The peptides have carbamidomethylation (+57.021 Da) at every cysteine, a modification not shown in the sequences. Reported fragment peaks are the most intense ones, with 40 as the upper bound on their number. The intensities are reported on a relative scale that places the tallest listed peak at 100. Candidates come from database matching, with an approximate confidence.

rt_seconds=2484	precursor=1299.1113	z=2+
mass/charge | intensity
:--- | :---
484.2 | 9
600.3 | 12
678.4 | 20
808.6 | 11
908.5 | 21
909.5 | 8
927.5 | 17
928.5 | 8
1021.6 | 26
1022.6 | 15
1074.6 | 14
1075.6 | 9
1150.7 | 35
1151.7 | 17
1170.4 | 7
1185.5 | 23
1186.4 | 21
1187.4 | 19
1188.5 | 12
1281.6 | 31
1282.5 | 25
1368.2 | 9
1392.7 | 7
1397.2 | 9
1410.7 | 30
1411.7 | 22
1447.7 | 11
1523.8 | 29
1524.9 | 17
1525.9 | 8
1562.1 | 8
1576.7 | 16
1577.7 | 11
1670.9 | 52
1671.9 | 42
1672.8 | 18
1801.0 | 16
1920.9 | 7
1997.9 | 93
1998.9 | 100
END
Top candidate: VQGEDAPTEFLEMELTEFTWPK
Certainty: very likely
Mods: none
Formula: C118H173N25O39S
Error: +1.4 ppm
Explained intensity: 82%
Backbone bonds with an ion: 10 of 21
Protein's organism: Eubacterium limosum
Peak assignments: 600.3 (b(6)), 678.4 (y(5)), 908.5 (y(7)), 927.5 (b(9)), 928.5 (b(9) 13C), 1021.6 (y(8)), 1022.6 (y(8) 13C), 1074.6 (b(10)), 1075.6 (b(10) 13C), 1150.7 (y(9)), 1151.7 (y(9) 13C), 1170.4 (b(11)-NH3), 1185.5 (y(20)++), 1281.6 (y(10)), 1282.5 (y(10) 13C), 1392.7 (y(11)-H2O), 1410.7 (y(11)), 1411.7 (y(11) 13C), 1447.7 (b(13)), 1523.8 (y(12)), 1524.9 (y(12) 13C), 1576.7 (b(14)), 1577.7 (b(14) 13C), 1670.9 (y(13)), 1671.9 (y(13) 13C), 1997.9 (y(16)), 1998.9 (y(16) 13C)

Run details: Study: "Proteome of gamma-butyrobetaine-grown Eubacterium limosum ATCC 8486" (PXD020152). Sample: Eubacterium limosum. The sample: strain: ATCC 8486; genome: CP019962.1; material: cells; treatment: gamma-butyrobetaine as growth substrate; dose: 50 mM; medium: defined anaerobic low salt medium. Digestion was done with trypsin. Data acquired on Orbitrap Fusion. Fragment masses are of low resolution, good to about 0.5 m/z.